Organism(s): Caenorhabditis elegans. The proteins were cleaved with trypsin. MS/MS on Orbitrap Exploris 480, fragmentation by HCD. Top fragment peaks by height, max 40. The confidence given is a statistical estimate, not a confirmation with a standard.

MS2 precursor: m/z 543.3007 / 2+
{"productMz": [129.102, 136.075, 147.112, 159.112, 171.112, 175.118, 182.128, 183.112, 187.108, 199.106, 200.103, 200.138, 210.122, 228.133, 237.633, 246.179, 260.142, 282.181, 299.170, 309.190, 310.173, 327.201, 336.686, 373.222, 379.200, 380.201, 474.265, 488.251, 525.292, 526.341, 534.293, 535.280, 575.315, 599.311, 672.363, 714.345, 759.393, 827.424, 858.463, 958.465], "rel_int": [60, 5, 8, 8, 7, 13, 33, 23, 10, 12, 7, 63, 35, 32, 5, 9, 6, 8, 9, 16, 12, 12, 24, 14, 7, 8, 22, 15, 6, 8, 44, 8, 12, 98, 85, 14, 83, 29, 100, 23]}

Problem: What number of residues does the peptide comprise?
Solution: A total of 10 residues.

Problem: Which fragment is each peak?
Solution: {"y1 +R": 175.118, "y4 +PTT": 474.265, "y5 +T": 575.315, "y6 +P": 672.363, "y6(2+)": 336.686, "y7 +S": 759.393, "y7(2+)": 380.201, "y8 +V": 858.463, "b2 +QV": 228.133, "b3 +V": 327.201, "b2-H2O": 210.122, "b3-H2O": 309.190, "b3-NH3": 310.173, "a2": 200.138, "p-H2O(2+)": 534.293, "internal-VS-CO": 159.112, "internal-PT-CO": 171.112, "internal-VS": 187.108, "internal-PT": 199.106}

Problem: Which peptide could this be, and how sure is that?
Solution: QVVSPTPTTR
Posterior probability: 99%

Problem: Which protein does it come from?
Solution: Uncharacterized protein ZK688.5 (ZK688.5, P34675), residues 950 to 959 (other genes whose proteins hold it: 1).

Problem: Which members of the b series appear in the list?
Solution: b2 and b3.

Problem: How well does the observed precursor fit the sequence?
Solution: The m/z calculates to 543.3011, so the error is -0.8 ppm.

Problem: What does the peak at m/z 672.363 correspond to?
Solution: The peak at m/z 672.363 is y6: the last 6 residues (PTPTTR), charge 1+.